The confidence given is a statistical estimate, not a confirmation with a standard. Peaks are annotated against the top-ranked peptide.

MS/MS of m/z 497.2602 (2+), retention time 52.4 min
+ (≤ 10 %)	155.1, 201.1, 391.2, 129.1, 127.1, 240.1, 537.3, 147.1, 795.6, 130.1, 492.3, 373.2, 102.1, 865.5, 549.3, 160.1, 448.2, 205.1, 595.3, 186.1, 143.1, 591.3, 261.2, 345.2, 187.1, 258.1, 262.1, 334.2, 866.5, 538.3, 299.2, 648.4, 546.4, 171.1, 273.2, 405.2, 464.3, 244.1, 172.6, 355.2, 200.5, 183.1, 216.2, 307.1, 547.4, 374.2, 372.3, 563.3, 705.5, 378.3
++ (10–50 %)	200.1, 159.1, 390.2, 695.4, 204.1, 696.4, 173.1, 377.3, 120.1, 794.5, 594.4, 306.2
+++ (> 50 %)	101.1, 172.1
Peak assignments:
147.1 y1+
204.1 y2+
390.2 y3+
537.3 y4+
594.4 y5+
695.4 y6+
794.5 y7+
865.5 y8+
129.1 b1+
200.1 b2+
299.2 b3+
186.1 y2-H2O+
373.2 y3-NH3+
101.1 a1+
172.1 a2+
120.1 immonium F
159.1 immonium W
391.2 y3+ iso1
538.3 y4+ iso1
595.3 y5+ iso1
696.4 y6+ iso1
795.6 y7+ iso1
866.5 y8+ iso1
Likeliest peptide: [+57.0215]-AAVTGFWGK - 0.85
PTMs: carbamidomethylation on the N-terminus; Formula: C47H68N12O12; Theoretical neutral mass: 992.5080 Da; Mass error: -2.1 ppm; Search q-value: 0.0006

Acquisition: Proteins were digested with trypsin. The peptide ions were fragmented by HCD. Fragment masses are of low resolution, good to about 0.5 m/z.